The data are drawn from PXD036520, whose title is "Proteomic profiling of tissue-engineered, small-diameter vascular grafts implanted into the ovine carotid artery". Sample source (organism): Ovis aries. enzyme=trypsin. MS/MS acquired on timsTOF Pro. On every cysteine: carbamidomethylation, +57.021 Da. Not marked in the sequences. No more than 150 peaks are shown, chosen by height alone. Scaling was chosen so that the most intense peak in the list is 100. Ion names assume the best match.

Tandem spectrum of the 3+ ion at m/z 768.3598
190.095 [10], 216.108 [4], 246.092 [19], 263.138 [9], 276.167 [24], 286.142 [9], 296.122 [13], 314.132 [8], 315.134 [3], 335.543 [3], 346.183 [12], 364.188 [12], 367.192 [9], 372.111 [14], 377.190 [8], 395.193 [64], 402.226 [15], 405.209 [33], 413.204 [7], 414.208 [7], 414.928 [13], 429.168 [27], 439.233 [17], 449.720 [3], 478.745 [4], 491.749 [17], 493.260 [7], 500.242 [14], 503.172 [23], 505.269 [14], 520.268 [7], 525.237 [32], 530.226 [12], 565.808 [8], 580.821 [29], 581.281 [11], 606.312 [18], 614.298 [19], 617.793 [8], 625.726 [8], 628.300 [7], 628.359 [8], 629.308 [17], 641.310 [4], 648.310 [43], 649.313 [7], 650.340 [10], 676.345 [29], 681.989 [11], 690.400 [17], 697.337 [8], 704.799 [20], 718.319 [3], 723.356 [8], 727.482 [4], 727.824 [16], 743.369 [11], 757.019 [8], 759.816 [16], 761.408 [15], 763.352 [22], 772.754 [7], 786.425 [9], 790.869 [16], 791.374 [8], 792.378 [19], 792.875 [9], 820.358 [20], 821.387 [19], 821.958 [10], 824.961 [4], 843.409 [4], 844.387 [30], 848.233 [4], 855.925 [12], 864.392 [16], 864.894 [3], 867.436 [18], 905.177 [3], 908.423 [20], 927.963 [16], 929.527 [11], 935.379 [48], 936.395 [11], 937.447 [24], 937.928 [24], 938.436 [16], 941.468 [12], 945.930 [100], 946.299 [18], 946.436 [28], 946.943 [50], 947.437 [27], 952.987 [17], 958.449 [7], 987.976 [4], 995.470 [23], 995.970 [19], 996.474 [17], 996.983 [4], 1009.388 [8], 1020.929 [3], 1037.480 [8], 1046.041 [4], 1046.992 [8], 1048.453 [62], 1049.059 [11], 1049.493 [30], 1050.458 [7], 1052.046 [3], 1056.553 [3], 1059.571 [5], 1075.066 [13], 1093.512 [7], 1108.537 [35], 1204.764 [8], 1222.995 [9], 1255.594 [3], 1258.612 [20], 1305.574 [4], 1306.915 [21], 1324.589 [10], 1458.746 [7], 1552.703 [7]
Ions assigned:
mz,ion
405.209,y_3 +TER
648.310,y_5 +GW
763.352,y_6 +D
820.358,y_7 +G
935.379,y_8 +D
1048.453,y_9 +L
790.869,y_13 2+
864.392,y_14 2+ +F
945.930,y_15 2+ +Y
995.470,y_16 2+ +V
314.132,b_3 +DPT
413.204,b_4 +V
1108.537,b_9
1255.594,b_10 +F
628.300,b_10 2+
1305.574,y_11-H2O
718.319,y_12-NH3 2+
1037.480,y_17-NH3 2+
296.122,b_3-H2O
395.193,b_4-H2O
676.345,b_11-NH3 2+
286.142,a_3
364.188,internal TVY
439.233,internal YFK
315.134,b_3 isotope
649.313,y_5 isotope
791.374,y_13 2+ isotope
864.894,y_14 2+ isotope
946.436,y_15 2+ isotope
946.943,y_15 2+ 2nd isotope
947.437,y_15 2+ 3rd isotope
995.970,y_16 2+ isotope
996.474,y_16 2+ 2nd isotope
996.983,y_16 2+ 3rd isotope
Call: DPTVYFKEQFLDGDGWTER (confident, 99%)
Molecular formula: C105H147N25O34
Explained intensity: 41%
Cleavages seen: 11 of 18
Cleavage: one end was not made by the enzyme
Order taken from the database: D1-T3, K7-Q9, G15-W16, T17-R19